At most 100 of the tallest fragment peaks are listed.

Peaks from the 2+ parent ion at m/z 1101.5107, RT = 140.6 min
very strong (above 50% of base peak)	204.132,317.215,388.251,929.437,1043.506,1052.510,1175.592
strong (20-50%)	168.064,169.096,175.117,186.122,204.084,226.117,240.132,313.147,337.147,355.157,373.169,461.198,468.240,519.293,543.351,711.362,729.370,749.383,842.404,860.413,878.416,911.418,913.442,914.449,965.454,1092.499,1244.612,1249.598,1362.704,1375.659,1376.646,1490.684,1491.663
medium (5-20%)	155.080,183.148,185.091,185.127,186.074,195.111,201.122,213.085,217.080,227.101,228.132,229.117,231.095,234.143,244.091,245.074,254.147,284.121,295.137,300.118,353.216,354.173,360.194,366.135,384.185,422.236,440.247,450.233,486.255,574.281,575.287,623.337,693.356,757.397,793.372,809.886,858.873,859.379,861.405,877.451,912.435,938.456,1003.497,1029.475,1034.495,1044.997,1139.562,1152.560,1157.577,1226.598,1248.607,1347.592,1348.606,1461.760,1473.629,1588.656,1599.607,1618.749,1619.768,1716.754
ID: EVGSLKDMS(+79.97)PLSETEMALGK (prob. 99%)
Monoisotopic mass: 2200.9997 Da | Precursor error: +3.2 ppm | Cleavages seen: 14 of 19 | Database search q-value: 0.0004 | Precursor neutral mass: 2201.007 Da | Order not shown by the fragments: E1-V2, G3-S4, P10-L11, T14-E15, G19-K20
Fragment ions: 204.13 [y2], 317.22 [y3], 388.25 [y4], 519.29 [y5], 749.38 [y7], 878.42 [y8], 965.45 [y9], 1175.59 [y11], 1473.63 [y13], 1588.66 [y14], 1716.75 [y15], 858.87 [y15(2+)], 229.12 [b2], 373.17 [b4], 486.26 [b5], 729.37 [b7], 860.41 [b8], 186.12 [y2-H2O], 861.41 [y8-NH3], 1157.58 [y11-H2O], 1244.61 [y12-H3PO4], 1375.66 [y13-H3PO4], 1490.68 [y14-H3PO4], 809.89 [y15-H3PO4(2+)], 938.46 [y18-H3PO4(2+)], 355.16 [b4-H2O], 468.24 [b5-H2O], 711.36 [b7-H2O], 842.40 [b8-H2O], 929.44 [b9-H3PO4], 1139.56 [b11-H3PO4], 1226.60 [b12-H3PO4], 793.37 [b15-H3PO4(2+)], 201.12 [a2], 1052.51 [precursor-H3PO4(2+)], 1092.50 [precursor-H2O(2+)], 185.13 [internal-AL], 213.09 [internal-ET-H2O], 217.08 [internal-SE], 231.10 [internal-ET], 859.38 [y15(2+) iso1]

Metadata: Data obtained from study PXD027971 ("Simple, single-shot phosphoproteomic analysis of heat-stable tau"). Organisms in this study: Macaca mulatta and Rattus norvegicus. Recorded for this sample: material: dorsolateral prefrontal cortex; time: 19.5 years of age; age group: aged, low tau phosphorylation; extract: heat-stable fraction, TiO2 phosphopeptide enrichment. Digestion: trypsin. Spectrometer: Q Exactive.